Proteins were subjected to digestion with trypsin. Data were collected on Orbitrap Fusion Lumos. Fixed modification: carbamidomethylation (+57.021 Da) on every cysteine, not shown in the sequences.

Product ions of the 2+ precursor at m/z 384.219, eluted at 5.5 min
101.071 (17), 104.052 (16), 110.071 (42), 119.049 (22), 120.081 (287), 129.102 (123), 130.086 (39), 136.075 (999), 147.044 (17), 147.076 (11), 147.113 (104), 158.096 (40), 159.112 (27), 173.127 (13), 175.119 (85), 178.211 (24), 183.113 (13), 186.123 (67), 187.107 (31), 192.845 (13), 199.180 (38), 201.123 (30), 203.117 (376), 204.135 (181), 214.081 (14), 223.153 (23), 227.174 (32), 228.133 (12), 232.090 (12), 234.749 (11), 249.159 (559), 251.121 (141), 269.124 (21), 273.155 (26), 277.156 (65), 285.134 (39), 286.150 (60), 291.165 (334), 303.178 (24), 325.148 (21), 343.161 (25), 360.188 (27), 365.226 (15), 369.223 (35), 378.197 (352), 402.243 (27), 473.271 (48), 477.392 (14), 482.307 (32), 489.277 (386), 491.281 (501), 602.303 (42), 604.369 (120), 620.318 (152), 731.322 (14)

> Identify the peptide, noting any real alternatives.
1) YILSSGK (prob. 99%)

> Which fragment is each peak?
| m/z | ion |
|---|---|
| 129.102 | y1-18 |
| 130.086 | y1-17 |
| 136.075 | imm(Y) |
| 147.113 | y1 |
| 173.127 | int. LS-28 |
| 183.113 | int. LS-18 |
| 186.123 | y2-18 |
| 187.107 | y2-17 |
| 199.180 | int. IL-28 |
| 201.123 | int. LS |
| 204.135 | y2 |
| 214.081 | int. SSG-18 |
| 227.174 | int. IL |
| 232.090 | int. SSG |
| 249.159 | a2 |
| 273.155 | y3-18 |
| 277.156 | b2 |
| 291.165 | y3 |
| 360.188 | y4-18 |
| 378.197 | y4 |
| 473.271 | y5-18 |
| 491.281 | y5 |
| 604.369 | y6 |